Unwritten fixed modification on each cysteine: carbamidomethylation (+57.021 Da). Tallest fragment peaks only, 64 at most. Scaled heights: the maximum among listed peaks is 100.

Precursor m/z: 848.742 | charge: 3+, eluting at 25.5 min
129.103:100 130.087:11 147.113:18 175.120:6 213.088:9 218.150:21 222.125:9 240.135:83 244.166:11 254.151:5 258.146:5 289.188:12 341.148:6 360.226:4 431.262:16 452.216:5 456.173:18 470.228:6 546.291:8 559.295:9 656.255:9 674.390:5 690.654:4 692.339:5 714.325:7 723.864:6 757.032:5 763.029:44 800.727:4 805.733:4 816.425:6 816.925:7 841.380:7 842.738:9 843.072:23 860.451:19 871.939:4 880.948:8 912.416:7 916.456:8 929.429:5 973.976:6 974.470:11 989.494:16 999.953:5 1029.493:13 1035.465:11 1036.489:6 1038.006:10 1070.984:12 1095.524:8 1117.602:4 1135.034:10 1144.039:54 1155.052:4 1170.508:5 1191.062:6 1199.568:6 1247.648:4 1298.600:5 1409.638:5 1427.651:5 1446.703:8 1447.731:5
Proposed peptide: EKPDQDAEGKAEEKEGEKDAAAAK
Certainty: firm
Next best: none in contention
Molecular formula: C104H170N30O44
Monoisotopic mass: 2543.1987 Da
Backbone bonds with an ion: 20 of 23
Identified fragments: y1 = 147.113, y2 = 218.150, y3 = 289.188, y4 = 360.226, y5 = 431.262, y6 = 546.291, y7 = 674.390, y9 = 860.451, y10 = 989.494, y11 = 1117.602, y11(2+) = 559.295, y14 = 1446.703, y14(2+) = 723.864, y16(2+) = 816.425, y17(2+) = 880.948, y18(2+) = 916.456, y19(2+) = 973.976, y20(2+) = 1038.006, y21(2+) = 1095.524, y22(2+) = 1144.039, y22(3+) = 763.029, y23(3+) = 805.733, b2 = 258.146, b4 = 470.228, b12 = 1298.600, b13 = 1427.651, b13(2+) = 714.325, b18(2+) = 999.953, b23(2+) = 1199.568, y1-H2O = 129.103, y1-NH3 = 130.087, y17-H2O(2+) = 871.939, y20-NH3(2+) = 1029.493, y22-H2O(2+) = 1135.034, b2-H2O = 240.135, b4-H2O = 452.216, b13-H2O = 1409.638, b22-H2O(2+) = 1155.052, b23-NH3(2+) = 1191.062, p-H2O(3+) = 842.738, p-NH3(3+) = 843.072, int(PD) = 213.088, int(PDQ) = 341.148, int(PDQD) = 456.173, int(PDQDAE) = 656.255, y16(2+) isotope = 816.925, y19(2+) isotope = 974.470

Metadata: Sample: Homo sapiens. Sample conditions: clinical group: histologically normal; time: adult; material: frontal cortex; extract: basic reversed-phase peptide fractionation; method: basic reversed-phase fractionation, LTQ Orbitrap Elite; fraction: 07. Proteolytic enzyme: trypsin. The technique used to fragment the peptides was HCD.